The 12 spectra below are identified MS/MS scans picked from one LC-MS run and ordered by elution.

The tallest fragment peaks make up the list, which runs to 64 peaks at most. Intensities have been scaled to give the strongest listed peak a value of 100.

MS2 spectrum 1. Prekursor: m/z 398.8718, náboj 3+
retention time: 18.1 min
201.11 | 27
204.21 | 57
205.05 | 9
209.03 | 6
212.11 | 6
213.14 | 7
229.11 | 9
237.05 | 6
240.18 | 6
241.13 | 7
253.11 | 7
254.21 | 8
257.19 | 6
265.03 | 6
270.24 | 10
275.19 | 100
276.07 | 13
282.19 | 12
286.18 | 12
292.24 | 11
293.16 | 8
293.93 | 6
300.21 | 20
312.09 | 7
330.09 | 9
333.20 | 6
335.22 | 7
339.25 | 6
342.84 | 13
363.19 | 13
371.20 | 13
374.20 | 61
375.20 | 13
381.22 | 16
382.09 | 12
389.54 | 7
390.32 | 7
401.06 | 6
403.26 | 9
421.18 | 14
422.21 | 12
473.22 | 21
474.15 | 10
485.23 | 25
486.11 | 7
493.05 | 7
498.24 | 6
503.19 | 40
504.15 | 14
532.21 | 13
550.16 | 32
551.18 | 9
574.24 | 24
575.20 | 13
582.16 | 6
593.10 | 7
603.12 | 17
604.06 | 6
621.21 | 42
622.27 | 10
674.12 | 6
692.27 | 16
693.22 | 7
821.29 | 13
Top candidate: KYEEAAEVAGK [very strong]
Ions assigned: y2 (204.21); y3 (275.19); y4 (374.20); y5 (503.19); y6 (574.24); b2 (292.24); b3 (421.18); b4 (550.16); b5 (621.21); b6 (692.27); b7 (821.29); y3-H2O (257.19); y5-H2O (485.23); b4-H2O (532.21); y4 isotope (375.20); y5-H2O isotope (486.11); y5 isotope (504.15); b4 isotope (551.18); b5 isotope (622.27); b6 isotope (693.22)

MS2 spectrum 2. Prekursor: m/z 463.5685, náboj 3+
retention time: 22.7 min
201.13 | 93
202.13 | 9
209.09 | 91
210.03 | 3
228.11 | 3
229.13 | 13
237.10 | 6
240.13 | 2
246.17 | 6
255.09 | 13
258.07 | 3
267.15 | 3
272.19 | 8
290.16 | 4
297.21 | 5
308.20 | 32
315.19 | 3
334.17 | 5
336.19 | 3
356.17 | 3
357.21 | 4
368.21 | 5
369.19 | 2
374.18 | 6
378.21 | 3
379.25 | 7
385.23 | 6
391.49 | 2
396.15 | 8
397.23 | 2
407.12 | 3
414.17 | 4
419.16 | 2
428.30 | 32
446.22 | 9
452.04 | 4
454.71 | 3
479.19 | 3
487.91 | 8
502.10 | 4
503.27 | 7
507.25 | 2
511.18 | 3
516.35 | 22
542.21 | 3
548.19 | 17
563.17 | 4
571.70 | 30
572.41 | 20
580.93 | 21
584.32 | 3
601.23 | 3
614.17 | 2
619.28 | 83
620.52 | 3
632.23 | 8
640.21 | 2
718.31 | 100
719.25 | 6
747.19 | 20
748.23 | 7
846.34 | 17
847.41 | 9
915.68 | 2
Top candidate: DLEGKVDEEQVK [very strong]
Ions assigned: y2 (246.17); y4 (503.27); y5 (632.23); y6 (747.19); y7 (846.34); y8++ (487.91); y9++ (516.35); y10++ (580.93); b5++ (272.19); b7++ (379.25); b10++ (572.41); y2-H2O (228.11); y3-H2O (356.17); a2 (201.13); b2 or y2-NH3 (229.13); y6 isotope (748.23); y7 isotope (847.41)

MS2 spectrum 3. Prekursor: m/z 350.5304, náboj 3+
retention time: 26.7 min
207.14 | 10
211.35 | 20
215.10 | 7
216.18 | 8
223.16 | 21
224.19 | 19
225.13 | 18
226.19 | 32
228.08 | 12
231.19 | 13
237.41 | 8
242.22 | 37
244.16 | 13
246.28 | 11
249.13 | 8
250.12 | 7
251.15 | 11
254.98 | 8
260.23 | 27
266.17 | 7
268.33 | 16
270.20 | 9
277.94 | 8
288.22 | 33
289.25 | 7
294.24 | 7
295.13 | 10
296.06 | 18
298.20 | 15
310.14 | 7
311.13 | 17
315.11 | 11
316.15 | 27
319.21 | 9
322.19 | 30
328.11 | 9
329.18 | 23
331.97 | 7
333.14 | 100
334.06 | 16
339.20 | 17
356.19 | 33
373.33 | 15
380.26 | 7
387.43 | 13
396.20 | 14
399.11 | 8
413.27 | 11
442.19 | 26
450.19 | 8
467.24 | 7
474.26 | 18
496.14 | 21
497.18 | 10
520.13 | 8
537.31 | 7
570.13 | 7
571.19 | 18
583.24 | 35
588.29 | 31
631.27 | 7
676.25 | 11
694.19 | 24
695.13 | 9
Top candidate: KLPQSYWK [strong]
Ions assigned: y2 (333.14); y3 (496.14); y4 (583.24); y5++ (356.19); b2 (242.22); b3 (339.20); b4 (467.24); y2-H2O (315.11); y2-NH3 (316.15); b3-NH3 (322.19); b4-NH3 (450.19); b5-NH3 (537.31); y3 isotope (497.18)

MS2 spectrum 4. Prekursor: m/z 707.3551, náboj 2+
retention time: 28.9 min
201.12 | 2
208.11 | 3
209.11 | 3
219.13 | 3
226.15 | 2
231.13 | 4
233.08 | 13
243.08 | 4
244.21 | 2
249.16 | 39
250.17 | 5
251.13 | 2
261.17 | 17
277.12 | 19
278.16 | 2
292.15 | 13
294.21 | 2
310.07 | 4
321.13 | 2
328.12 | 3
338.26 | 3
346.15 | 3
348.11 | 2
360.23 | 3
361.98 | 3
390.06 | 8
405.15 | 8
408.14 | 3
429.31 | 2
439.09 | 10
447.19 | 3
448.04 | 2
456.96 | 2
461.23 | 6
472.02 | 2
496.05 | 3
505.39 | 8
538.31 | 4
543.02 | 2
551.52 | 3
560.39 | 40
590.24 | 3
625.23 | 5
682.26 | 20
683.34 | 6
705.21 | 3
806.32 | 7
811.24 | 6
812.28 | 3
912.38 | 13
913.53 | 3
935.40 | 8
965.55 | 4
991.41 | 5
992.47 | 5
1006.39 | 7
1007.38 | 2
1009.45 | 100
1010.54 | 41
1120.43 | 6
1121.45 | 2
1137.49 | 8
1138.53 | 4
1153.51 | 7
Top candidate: LYQPTEGSVTYR [very strong]
Ions assigned: y2 (338.26); y3 (439.09); y4 (538.31); y5 (625.23); y6 (682.26); y7 (811.24); y8 (912.38); y9 (1009.45); y10 (1137.49); b2 (277.12); b3 (405.15); y2-NH3 (321.13); y9-H2O (991.41); y10-NH3 (1120.43); y10-H2O++ (560.39); a2 (249.16); y6 isotope (683.34); y7 isotope (812.28); y8 isotope (913.53); y9 isotope (1010.54); y10-NH3 isotope (1121.45); y10 isotope (1138.53)

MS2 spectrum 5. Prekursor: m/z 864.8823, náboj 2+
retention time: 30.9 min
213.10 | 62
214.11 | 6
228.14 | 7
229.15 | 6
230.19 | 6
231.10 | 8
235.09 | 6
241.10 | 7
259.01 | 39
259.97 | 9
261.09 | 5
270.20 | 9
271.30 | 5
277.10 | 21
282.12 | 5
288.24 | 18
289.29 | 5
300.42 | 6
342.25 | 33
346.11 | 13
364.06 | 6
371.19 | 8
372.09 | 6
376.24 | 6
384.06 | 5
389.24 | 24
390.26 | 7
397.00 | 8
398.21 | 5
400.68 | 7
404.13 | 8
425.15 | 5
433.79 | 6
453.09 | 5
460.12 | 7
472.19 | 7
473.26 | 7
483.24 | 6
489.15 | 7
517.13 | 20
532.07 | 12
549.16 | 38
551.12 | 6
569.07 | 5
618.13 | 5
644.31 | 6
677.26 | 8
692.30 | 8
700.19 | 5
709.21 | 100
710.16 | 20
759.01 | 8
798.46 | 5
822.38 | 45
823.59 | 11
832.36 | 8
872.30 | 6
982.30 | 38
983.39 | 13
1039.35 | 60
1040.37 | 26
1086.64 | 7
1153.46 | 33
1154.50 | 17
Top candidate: LVEM[Oxidation]SNGC[Carbamidomethyl]IC[Carbamidomethyl]C[Carbamidomethyl]TLR [very strong]
Ions assigned: y2 (288.24); y3 (389.24); y4 (549.16); y5 (709.21); y6 (822.38); y7 (982.30); y8 (1039.35); y9 (1153.46); y12++ (759.01); b2 (213.10); b3 (342.25); b4 (489.15); y2-H2O (270.20); y3-H2O (371.19); y4-NH3 (532.07); y5-NH3 (692.30); y3 isotope (390.26); y5 isotope (710.16); y7 isotope (983.39); y8 isotope (1040.37); y9 isotope (1154.50)

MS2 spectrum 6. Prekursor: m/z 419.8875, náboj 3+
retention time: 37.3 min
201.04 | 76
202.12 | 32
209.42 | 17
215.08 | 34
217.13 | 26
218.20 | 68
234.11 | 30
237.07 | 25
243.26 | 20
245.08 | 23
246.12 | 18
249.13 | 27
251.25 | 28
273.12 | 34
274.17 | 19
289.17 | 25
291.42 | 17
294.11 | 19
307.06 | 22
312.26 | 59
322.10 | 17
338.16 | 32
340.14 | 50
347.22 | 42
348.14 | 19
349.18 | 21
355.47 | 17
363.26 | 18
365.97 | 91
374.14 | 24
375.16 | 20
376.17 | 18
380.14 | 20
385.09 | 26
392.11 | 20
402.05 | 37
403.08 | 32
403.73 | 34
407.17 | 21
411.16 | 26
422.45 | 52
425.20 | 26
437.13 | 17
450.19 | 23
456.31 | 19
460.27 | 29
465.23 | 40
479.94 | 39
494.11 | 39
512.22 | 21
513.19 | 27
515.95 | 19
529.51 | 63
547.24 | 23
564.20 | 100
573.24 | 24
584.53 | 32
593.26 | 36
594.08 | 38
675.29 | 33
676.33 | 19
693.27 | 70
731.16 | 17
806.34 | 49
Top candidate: AEVDLHVFEAK [very strong]
Ions assigned: y2 (218.20); y3 (347.22); y4 (494.11); y5 (593.26); y6++ (365.97); y7++ (422.45); y8++ (479.94); y9++ (529.51); y10++ (594.08); b2 (201.04); b8++ (456.31)

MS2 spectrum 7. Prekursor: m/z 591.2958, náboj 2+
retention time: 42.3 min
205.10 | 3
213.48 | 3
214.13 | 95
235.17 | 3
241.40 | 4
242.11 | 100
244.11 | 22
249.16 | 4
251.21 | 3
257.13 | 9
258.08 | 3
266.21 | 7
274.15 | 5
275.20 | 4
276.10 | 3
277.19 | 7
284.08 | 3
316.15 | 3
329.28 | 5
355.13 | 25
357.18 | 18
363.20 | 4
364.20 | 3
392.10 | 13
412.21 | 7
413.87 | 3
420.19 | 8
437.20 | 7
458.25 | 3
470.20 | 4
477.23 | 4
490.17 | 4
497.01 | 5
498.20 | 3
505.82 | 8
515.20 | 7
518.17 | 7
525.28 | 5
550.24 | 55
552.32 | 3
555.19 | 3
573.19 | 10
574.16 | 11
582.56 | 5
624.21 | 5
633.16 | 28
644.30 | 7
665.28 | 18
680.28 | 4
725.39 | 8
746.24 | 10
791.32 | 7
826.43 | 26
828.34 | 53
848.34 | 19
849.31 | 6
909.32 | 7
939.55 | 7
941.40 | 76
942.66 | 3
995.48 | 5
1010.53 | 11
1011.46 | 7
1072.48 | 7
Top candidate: DAFGFEGTPIK [strong]
Ions assigned: y3 (357.18); y4 (458.25); y5 (515.20); y6 (644.30); y7 (791.32); y8 (848.34); y9 (995.48); y2-H2O (242.11); b3-H2O (316.15); a4 (363.20); y8 isotope (849.31)

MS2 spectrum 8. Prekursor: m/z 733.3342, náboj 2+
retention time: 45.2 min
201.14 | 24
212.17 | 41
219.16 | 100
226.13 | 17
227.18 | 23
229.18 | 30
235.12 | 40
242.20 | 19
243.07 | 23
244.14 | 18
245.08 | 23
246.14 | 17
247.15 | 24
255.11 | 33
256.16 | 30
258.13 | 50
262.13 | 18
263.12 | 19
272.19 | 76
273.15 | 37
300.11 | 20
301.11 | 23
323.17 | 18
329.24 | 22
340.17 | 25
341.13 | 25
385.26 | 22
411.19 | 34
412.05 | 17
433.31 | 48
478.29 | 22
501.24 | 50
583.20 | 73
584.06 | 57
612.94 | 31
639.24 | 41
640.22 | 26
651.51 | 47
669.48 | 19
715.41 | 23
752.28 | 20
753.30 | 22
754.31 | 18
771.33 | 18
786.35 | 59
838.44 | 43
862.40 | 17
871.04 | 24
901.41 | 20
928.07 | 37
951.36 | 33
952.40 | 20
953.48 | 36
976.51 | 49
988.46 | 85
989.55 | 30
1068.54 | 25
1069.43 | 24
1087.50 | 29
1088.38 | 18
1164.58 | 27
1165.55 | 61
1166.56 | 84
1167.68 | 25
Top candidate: AADAWISSWTDDK [strong]
Ions assigned: y2 (262.13); y4 (478.29); y7 (838.44); y8 (951.36); b3 (258.13); b4 (329.24); b7 (715.41); b9 (988.46); y2-NH3 (245.08); a4 (301.11); y8 isotope (952.40); b9 isotope (989.55)

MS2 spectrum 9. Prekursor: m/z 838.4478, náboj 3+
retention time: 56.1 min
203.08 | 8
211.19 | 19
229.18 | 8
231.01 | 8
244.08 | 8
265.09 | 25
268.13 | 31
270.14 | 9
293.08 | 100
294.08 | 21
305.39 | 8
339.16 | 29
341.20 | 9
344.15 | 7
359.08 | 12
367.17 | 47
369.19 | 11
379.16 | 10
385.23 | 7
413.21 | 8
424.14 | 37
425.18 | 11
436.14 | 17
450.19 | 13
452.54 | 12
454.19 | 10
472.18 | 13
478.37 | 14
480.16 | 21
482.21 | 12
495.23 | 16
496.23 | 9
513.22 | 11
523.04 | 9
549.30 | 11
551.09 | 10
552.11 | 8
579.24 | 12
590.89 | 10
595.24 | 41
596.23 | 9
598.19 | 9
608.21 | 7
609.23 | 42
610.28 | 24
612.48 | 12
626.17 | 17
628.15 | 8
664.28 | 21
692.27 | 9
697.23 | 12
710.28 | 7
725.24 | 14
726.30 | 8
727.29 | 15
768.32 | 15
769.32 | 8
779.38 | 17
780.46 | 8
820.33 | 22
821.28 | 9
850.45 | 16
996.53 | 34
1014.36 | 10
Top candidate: YEMVPGITSGIAAPLYAGIPVTHR [strong]
Ions assigned: y3 (413.21); y5 (609.23); y5++ (305.39); y7 (779.38); y8 (850.45); y11++ (612.48); y15++ (768.32); b2 (293.08); b3 (424.14); a2 (265.09); y4-NH3 or a4 (495.23); y20++ or y9-NH3 (996.53); b3 isotope (425.18); y7 isotope (780.46)

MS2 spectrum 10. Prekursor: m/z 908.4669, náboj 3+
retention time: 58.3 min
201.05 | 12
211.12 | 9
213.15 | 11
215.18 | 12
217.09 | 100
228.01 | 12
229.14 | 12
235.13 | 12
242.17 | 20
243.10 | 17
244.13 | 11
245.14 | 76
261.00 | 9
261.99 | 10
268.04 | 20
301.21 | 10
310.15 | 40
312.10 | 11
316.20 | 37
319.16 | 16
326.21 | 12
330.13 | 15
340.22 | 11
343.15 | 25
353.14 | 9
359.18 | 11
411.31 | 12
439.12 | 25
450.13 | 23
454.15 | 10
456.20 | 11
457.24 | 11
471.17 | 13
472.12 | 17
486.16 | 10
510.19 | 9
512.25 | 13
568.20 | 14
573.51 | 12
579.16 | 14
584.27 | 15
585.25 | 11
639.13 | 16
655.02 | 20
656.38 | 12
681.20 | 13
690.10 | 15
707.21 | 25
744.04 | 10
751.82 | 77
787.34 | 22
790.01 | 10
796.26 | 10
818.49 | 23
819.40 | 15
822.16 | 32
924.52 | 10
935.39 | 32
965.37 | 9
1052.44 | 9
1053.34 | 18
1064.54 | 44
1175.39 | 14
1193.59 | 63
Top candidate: LQAYSSHFPIVELDASFYAIQPAR [strong]
Ions assigned: y3 (343.15); y4 (471.17); y5 (584.27); y7 (818.49); y8 (965.37); y9 (1052.44); b2 (242.17); b7 (787.34); y2-H2O (228.01); y7 isotope (819.40)

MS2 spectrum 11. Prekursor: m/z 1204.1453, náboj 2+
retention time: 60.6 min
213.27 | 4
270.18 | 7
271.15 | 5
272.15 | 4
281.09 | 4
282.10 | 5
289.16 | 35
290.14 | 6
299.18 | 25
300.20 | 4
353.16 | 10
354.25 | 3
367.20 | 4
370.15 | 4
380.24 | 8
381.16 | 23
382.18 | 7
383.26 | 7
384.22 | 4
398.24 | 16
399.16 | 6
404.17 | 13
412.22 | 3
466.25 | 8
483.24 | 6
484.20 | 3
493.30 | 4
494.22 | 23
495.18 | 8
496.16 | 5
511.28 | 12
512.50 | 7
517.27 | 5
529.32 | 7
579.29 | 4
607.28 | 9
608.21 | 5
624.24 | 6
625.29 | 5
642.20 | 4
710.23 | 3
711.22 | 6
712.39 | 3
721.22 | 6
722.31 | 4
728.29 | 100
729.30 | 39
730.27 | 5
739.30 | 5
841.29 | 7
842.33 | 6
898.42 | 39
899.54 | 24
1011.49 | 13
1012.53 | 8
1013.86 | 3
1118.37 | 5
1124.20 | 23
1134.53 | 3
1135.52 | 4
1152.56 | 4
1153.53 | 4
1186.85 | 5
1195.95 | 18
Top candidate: QGIVLIDQNGNPFLGLPNIDNR [very strong]
Ions assigned: y2 (289.16); y3 (404.17); y4 (517.27); y6 (728.29); y7 (841.29); y8 (898.42); y9 (1011.49); b3 (299.18); b4 (398.24); b5 (511.28); b6 (624.24); b7 (739.30); b11 (1152.56); y6-H2O (710.23); b3-H2O (281.09); b3-NH3 (282.10); b4-H2O (380.24); b4-NH3 (381.16); b5-H2O (493.30); b5-NH3 (494.22); b6-NH3 (607.28); b11-H2O (1134.53); b11-NH3 (1135.52); a4 (370.15); a5 (483.24); p-NH3++ (1195.95); b4-NH3 isotope (382.18); b4 isotope (399.16); b5-NH3 isotope (495.18); y6 isotope (729.30); y8 isotope (899.54); y9 isotope (1012.53)

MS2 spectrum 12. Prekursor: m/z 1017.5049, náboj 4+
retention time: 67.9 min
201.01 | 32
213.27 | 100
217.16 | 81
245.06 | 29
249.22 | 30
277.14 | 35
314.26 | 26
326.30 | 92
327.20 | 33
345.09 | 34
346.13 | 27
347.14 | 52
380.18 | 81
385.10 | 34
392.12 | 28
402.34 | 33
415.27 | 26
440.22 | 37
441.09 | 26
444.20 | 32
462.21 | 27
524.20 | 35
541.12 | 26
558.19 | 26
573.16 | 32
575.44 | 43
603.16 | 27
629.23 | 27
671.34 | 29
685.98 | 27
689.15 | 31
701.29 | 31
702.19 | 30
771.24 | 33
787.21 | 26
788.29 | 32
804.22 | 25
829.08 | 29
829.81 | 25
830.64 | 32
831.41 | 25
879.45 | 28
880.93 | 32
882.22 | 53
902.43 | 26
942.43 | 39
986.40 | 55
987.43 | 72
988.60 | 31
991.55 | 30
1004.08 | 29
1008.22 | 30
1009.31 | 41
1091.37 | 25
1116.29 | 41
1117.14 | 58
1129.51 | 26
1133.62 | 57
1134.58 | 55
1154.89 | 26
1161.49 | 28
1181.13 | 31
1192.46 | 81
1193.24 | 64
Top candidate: TDYIDLYQLHGGTIEDNIDETIEAFEELKQEGVIR [strong]
Ions assigned: y4 (444.20); y5 (573.16); y6 (701.29); y7++ (415.27); y8 (942.43); y19++ (1117.14); y31+++ (1192.46); b2 (217.16); b3 (380.18); b12++ (689.15)

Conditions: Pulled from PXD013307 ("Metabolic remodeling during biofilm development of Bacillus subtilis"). The sample under study is from Bacillus subtilis subsp. subtilis NCIB 3610 = ATCC 6051 = DSM 10. Cell pellets lysed in 6 M guanidine HCl with heating, methanol precipitation, reduction/alkylation (TCEP/CAA) in urea, overnight trypsin digestion, Strata-X desalting; peptides analysed by nanoLC-MS/MS on Orbitrap instruments. The sample was digested using trypsin. Which fragmentation method? HCD. Fragment m/z values are accurate only to about 0.5.